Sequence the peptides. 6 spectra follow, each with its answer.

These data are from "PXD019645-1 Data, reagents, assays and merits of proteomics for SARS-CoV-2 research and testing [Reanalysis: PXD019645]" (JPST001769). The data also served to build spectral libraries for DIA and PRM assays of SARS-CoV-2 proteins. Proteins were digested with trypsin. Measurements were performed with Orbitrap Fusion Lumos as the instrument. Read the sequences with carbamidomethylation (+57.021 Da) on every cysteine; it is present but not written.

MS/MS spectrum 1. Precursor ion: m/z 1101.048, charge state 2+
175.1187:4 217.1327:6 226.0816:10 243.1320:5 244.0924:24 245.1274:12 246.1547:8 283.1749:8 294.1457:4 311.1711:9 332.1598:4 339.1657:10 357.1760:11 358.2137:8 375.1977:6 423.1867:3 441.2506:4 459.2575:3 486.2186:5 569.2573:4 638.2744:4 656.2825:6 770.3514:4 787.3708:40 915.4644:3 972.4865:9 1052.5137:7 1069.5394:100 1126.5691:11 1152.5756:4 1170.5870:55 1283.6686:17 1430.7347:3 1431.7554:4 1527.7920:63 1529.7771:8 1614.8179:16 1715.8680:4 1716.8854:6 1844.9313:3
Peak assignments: 175.1187 is y1 +R, 246.1547 is y2 +A, 375.1977 is y3 +E, 787.3708 is y6 +PWE, 915.4644 is y7 +K, 972.4865 is y8 +G, 1069.5394 is y9 +P, 1170.5870 is y10 +T, 1283.6686 is y11 +I, 1430.7347 is y12 +F, 1527.7920 is y13 +P, 1614.8179 is y14 +S, 1715.8680 is y15 +T, 244.0924 is b2 +EN, 357.1760 is b3 +L, 486.2186 is b4 +E, 770.3514 is y6-NH3, 1052.5137 is y9-NH3, 1152.5756 is y10-H2O, 226.0816 is b2-H2O, 339.1657 is b3-H2O, 569.2573 is b5-H2O, 656.2825 is b6-H2O, 217.1327 is int(PF-CO), 243.1320 is int(LE), 245.1274 is int(PF), 283.1749 is int(PGK), 332.1598 is int(SPF), 358.2137 is int(PFI), 459.2575 is int(PFIT), 1716.8854 is y15 M+1
Suggested sequence: ENLETSPFITPGKPWEEAR
Confidence in the match: near certain

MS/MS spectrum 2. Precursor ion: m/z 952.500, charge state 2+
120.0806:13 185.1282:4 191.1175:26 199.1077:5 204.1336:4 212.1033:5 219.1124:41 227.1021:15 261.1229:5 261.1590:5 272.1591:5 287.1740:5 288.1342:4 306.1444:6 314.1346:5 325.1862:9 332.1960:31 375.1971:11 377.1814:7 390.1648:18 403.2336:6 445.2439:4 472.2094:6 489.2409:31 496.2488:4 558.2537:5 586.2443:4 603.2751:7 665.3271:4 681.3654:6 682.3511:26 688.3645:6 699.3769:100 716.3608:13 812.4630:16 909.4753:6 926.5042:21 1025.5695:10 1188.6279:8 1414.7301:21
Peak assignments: 204.1336 is y2 +GK, 375.1971 is y4 +GN, 489.2409 is y5 +N, 699.3769 is y7 +PI, 812.4630 is y8 +L, 926.5042 is y9 +N, 1025.5695 is y10 +V, 1188.6279 is y11 +Y, 1414.7301 is y13 +PE, 219.1124 is b2 +AF, 332.1960 is b3 +L, 403.2336 is b4 +A, 716.3608 is b7 +SPE, 472.2094 is y5-NH3, 682.3511 is y7-NH3, 909.4753 is y9-NH3, 191.1175 is a2, 688.3645 is a7, 185.1282 is int(LA), 199.1077 is int(PE-CO), 227.1021 is int(PE), 261.1590 is int(FL), 272.1591 is int(LAS), 314.1346 is int(SPE), 325.1862 is int(NLP), 377.1814 is int(YVN), 390.1648 is int(PEY), 496.2488 is int(PINGN), 603.2751 is int(PEYVN), 120.0806 is immonium F
Suggested sequence: AFLASPEYVNLPINGNGK
Confidence in the match: near certain

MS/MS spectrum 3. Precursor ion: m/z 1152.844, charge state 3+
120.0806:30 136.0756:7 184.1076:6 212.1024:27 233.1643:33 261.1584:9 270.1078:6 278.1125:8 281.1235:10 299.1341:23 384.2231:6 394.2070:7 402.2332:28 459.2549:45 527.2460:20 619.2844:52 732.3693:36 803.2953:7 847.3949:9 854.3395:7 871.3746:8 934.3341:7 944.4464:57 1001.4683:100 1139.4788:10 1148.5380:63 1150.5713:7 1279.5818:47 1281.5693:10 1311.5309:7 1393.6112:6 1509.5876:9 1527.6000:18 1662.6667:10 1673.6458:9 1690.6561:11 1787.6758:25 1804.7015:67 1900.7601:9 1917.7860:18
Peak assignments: 402.2332 is y4, 459.2549 is y5 +G, 619.2844 is y6 +C, 732.3693 is y7 +I, 847.3949 is y8 +D, 944.4464 is y9 +P, 1001.4683 is y10 +G, 1148.5380 is y11 +F, 1279.5818 is y12 +M, 261.1584 is b2 +LF, 384.2231 is y4-H2O, 233.1643 is a2, 184.1076 is int(PN-CO), 212.1024 is int(PN), 270.1078 is int(GPD), 278.1125 is int(YN), 281.1235 is int(PNS-H2O), 299.1341 is int(PNS), 527.2460 is int(PNSLD), 120.0806 is immonium F, 136.0756 is immonium Y
Suggested sequence: LFPNSLDQTDMHGDSEYNIMFGPDICGPGTK
Confidence in the match: very likely

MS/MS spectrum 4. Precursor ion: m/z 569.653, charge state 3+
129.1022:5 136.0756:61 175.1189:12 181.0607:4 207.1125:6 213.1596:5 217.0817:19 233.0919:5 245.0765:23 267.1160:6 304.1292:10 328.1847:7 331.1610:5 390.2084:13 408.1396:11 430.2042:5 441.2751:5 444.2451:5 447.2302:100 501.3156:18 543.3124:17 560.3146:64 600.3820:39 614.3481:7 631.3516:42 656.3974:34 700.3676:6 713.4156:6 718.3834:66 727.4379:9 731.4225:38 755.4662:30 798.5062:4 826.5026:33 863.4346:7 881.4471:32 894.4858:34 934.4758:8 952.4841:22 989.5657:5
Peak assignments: 175.1189 is y1 +R, 390.2084 is y3 +SQ, 447.2302 is y4 +G, 560.3146 is y5 +L, 631.3516 is y6 +A, 718.3834 is y7 +S, 881.4471 is y8 +Y, 952.4841 is y9 +A, 331.1610 is b3 +SKD, 444.2451 is b4 +I, 543.3124 is b5 +V, 656.3974 is b6 +L, 755.4662 is b7 +V, 826.5026 is b8 +A, 989.5657 is b9 +Y, 430.2042 is y4-NH3, 700.3676 is y7-H2O, 863.4346 is y8-H2O, 934.4758 is y9-H2O, 798.5062 is a8, 213.1596 is int(IV), 328.1847 is int(DIV), 136.0756 is immonium Y
Suggested sequence: SKDIVLVAYSALGSQR
Confidence in the match: near certain

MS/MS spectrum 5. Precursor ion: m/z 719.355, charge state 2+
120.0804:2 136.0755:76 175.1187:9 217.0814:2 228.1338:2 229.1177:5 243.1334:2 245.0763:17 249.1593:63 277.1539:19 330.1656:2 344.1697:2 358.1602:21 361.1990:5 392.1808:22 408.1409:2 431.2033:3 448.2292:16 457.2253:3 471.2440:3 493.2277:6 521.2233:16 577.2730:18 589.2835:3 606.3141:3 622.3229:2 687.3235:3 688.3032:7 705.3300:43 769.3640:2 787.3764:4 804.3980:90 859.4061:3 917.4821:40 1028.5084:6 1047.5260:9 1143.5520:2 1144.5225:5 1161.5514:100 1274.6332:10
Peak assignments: 175.1187 is y1 +R, 361.1990 is y2 +W, 448.2292 is y3 +S, 577.2730 is y4 +E, 705.3300 is y5 +Q, 804.3980 is y6 +V, 917.4821 is y7 +I, 1161.5514 is y9 +DE, 1274.6332 is y10 +L, 277.1539 is b2 +YL, 392.1808 is b3 +D, 521.2233 is b4 +E, 344.1697 is y2-NH3, 431.2033 is y3-NH3, 687.3235 is y5-H2O, 688.3032 is y5-NH3, 787.3764 is y6-NH3, 1028.5084 is y8-H2O, 1144.5225 is y9-NH3, 249.1593 is a2, 493.2277 is a4, 217.0814 is int(ES), 228.1338 is int(VQ), 229.1177 is int(LD), 243.1334 is int(EI), 245.0763 is int(DE), 358.1602 is int(LDE), 457.2253 is int(DEIV), 471.2440 is int(LDEI), 136.0755 is immonium Y
Suggested sequence: YLDEIVQESWR
Confidence in the match: near certain

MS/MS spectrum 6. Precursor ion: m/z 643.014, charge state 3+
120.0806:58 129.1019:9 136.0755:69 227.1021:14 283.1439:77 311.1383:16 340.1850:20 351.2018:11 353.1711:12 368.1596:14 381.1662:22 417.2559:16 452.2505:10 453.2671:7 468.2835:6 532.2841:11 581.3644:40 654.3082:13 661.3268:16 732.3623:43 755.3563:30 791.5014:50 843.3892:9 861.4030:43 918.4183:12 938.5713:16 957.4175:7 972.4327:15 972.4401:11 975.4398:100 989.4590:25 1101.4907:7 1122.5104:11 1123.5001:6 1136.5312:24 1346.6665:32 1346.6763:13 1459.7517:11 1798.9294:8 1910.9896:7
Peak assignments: 417.2559 is y3 +KNR, 532.2841 is y4 +D, 661.3268 is y5 +E, 732.3623 is y6 +A, 861.4030 is y7 +E, 989.4590 is y8 +Q, 1136.5312 is y9 +F, 1346.6665 is y11 +PL, 1459.7517 is y12 +L, 1798.9294 is y15 +PEI, 468.2835 is b4, 581.3644 is b5 +L, 791.5014 is b7 +PL, 938.5713 is b8 +F, 843.3892 is y7-H2O, 972.4401 is y8-NH3, 227.1021 is int(PE), 340.1850 is int(PEI), 453.2671 is int(PEIL), 120.0806 is immonium F
Suggested sequence: KPEILPLFQEAEDKNR
Confidence in the match: near certain